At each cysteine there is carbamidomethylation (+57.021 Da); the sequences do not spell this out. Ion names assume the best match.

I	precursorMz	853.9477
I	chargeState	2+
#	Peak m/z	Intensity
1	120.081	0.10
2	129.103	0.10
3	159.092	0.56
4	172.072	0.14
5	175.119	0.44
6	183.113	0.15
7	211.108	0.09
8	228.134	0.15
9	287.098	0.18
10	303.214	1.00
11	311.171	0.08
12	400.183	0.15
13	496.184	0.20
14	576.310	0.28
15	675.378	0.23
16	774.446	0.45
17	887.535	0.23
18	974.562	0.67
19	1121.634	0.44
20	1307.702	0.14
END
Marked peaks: 175.119 [y1 +R] | 303.214 [y2 +K] | 576.310 [y5 +ASD] | 675.378 [y6 +V] | 774.446 [y7 +V] | 887.535 [y8 +I] | 974.562 [y9 +S] | 1121.634 [y10 +F] | 1307.702 [y11 +W] | 228.134 [b2 +LN] | 400.183 [b4 +GD] | 211.108 [b2-NH3] | 172.072 [int(NG)] | 287.098 [int(NGD)] | 120.081 [Imm-F] | 159.092 [Imm-W]
Interpretation: LNGDWFSIVVASDKR (confidence 99%)
Matched intensity: 91% | Observed mass: 1705.881 Da | Order not shown by the fragments: L1-N2, G3-D4, A11-D13

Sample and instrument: Source organism: Rattus norvegicus. Protease for the digest: trypsin.